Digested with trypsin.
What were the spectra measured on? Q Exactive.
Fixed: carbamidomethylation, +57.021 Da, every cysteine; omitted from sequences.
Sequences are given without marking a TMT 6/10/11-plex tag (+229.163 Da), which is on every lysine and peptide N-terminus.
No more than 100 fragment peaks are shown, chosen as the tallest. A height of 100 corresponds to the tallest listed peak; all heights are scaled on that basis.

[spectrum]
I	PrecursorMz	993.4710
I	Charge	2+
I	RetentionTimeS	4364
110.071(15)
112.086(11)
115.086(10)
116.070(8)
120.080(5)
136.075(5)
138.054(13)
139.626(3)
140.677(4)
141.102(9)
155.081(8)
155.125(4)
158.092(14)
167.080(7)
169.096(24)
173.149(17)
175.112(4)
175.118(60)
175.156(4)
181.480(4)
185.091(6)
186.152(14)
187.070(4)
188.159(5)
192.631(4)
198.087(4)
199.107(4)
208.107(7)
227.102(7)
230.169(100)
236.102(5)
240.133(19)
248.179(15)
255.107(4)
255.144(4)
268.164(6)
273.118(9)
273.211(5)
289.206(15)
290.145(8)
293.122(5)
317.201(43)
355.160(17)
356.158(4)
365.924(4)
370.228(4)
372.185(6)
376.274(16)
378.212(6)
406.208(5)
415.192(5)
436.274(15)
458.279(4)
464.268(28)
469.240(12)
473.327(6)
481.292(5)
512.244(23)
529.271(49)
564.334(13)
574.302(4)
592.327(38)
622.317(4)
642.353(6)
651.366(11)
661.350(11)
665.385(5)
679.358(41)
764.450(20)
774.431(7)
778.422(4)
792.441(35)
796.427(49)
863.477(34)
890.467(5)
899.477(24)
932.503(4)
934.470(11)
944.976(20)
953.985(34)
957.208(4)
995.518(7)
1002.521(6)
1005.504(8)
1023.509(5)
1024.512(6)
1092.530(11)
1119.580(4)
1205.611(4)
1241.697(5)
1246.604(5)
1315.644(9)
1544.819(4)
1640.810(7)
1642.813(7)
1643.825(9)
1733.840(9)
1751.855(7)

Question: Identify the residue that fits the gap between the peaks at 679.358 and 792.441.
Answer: The residue mass of leucine or isoleucine (L/I) is 113.084, which matches the gap of 113.083.

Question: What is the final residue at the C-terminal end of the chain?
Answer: R = arginine.

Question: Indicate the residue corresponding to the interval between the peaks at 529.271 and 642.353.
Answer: Subtraction gives 113.082, which matches the residue mass of leucine or isoleucine (L/I) (113.084).

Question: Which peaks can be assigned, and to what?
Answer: 112.086 -> immonium R-NH3; 120.080 -> immonium F; 141.102 -> internal PA-CO; 155.081 -> internal PG; 158.092 -> y1-NH3; 169.096 -> internal PA; 175.118 -> y1; 187.070 -> internal AD; 230.169 -> cleaved tag; 240.133 -> internal PAA; 268.164 -> internal PGL; 273.118 -> y2-NH3; 289.206 -> a1; 290.145 -> y2; 317.201 -> b1; 355.160 -> internal PAAD; 415.192 -> y4-NH3; 436.274 -> a2; 464.268 -> b2; 512.244 -> y5-NH3; 529.271 -> y5; 564.334 -> a3; 592.327 -> b3; 642.353 -> y6; 651.366 -> a4; 661.350 -> b4-H2O; 679.358 -> b4; 764.450 -> a5; 774.431 -> b5-H2O; 778.422 -> y8-H2O; 792.441 -> b5; 796.427 -> y8; 863.477 -> b6; 995.518 -> a7; 1005.504 -> b7-H2O; 1023.509 -> b7; 1024.512 -> b7 isotope; 1092.530 -> b8-H3PO4; 1246.604 -> b10-H3PO4

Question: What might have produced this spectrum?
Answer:
- SFQSLACS[Phospho]PGLPAADR (almost certain, 99%)